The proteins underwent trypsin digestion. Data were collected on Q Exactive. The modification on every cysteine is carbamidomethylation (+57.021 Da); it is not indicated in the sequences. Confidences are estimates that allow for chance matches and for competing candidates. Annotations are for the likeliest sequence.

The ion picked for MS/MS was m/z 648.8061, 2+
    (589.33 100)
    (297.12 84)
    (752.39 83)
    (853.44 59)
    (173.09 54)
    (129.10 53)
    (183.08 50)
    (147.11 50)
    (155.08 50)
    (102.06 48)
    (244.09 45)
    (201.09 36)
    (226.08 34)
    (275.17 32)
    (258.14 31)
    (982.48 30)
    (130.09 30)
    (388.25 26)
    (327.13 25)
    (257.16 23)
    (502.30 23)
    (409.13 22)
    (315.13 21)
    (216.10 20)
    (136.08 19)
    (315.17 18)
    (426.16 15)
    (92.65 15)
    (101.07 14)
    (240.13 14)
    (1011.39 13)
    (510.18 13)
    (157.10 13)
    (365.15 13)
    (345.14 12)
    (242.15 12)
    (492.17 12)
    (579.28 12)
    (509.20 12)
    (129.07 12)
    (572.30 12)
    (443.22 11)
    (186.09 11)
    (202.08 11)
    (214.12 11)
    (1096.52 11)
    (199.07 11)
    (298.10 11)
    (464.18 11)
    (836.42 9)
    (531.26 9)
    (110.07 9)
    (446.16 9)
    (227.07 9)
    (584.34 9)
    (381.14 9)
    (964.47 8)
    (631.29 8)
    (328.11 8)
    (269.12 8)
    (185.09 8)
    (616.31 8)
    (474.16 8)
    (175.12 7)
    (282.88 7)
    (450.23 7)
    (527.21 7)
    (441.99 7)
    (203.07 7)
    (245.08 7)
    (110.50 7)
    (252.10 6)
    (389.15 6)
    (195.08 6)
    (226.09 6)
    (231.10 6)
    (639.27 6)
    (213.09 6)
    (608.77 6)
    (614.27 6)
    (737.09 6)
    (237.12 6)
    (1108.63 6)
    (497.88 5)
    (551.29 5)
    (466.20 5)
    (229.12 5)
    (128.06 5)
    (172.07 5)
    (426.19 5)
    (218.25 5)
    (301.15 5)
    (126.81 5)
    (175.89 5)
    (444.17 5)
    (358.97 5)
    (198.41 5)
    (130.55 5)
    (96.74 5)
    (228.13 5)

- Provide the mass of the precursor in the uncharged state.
  The m/z less the proton mass (1.00728), all multiplied by 2, is 1295.598 Da.

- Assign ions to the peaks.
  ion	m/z
y1	147.11
y2	275.17
y3	388.25
y4	502.30
y5	589.33
y6	752.39
y7	853.44
y8	982.48
y9	1096.52
b2	201.09
b3	315.13
b4	444.17
y1-H2O	129.10
y1-NH3	130.09
y2-H2O	257.16
y2-NH3	258.14
y5-NH3	572.30
y8-H2O	964.47
b2-H2O	183.08
b3-H2O	297.12
b3-NH3	298.10
b4-H2O	426.16
b5-H2O	527.21
a1	102.06
a2	173.09
int AN	186.09
int SN	202.08
int ET-H2O	213.09
int NE-CO	216.10
int NE-H2O	226.08
int NL	228.13
int ET	231.10
int LQ	242.15
int NE	244.09
int SNL	315.17
int NET-H2O	327.13
int NET	345.14
int YSN	365.15
int SNLQ	443.22
int TYSN	466.20
imm(Q)	101.07
imm(Y)	136.08

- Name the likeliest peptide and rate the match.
  EANETYSNLQK - 99%

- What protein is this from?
  Desmoplakin b (LOC115591463, A0A671W225), residues 410 to 420.